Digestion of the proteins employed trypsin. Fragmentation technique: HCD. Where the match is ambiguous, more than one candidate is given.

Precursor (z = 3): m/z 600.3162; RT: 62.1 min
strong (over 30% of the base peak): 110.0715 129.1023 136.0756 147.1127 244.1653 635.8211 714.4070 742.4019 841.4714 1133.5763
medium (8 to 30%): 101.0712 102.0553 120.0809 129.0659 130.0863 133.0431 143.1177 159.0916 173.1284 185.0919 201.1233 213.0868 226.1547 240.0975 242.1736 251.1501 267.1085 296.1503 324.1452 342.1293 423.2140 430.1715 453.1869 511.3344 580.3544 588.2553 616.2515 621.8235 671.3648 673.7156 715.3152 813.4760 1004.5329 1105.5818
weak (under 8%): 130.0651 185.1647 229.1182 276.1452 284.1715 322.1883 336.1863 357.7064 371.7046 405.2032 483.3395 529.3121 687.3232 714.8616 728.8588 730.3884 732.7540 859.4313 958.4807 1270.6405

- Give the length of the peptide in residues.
  It has 15 residues.

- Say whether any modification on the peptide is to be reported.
  Yep: carbamidomethylation on C6.

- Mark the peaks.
  147.1127  y1 +K
244.1653  y2 +P
529.3121  y4 +WV
958.4807  y7 +YEH
511.3344  b5
671.3648  b6 +C[Carbamidomethyl]
336.1863  b6²⁺
742.4019  b7 +A
371.7046  b7²⁺
841.4714  b8 +V
1004.5329  b9 +Y
1133.5763  b10 +E
1270.6405  b11 +H
635.8211  b11²⁺
728.8588  b12²⁺ +W
129.1023  y1-H2O
130.0863  y1-NH3
226.1547  y2-H2O
143.1177  a2
483.3395  a5
714.4070  a7
813.4760  a8
1105.5818  a10
267.1085  int. EH
296.1503  int. HW-CO
324.1452  int. HW
423.2140  int. HWV
430.1715  int. YEH
453.1869  int. EHW
616.2515  int. YEHW
102.0553  imm(E)
110.0715  imm(H)
133.0431  imm(C(cam))
136.0756  imm(Y)
159.0916  imm(W)

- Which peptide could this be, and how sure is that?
  AVRALC[Carbamidomethyl]AVYEHWVPK - highly likely

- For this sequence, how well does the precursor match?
  The computed m/z is 600.3189; the error is therefore -4.5 ppm.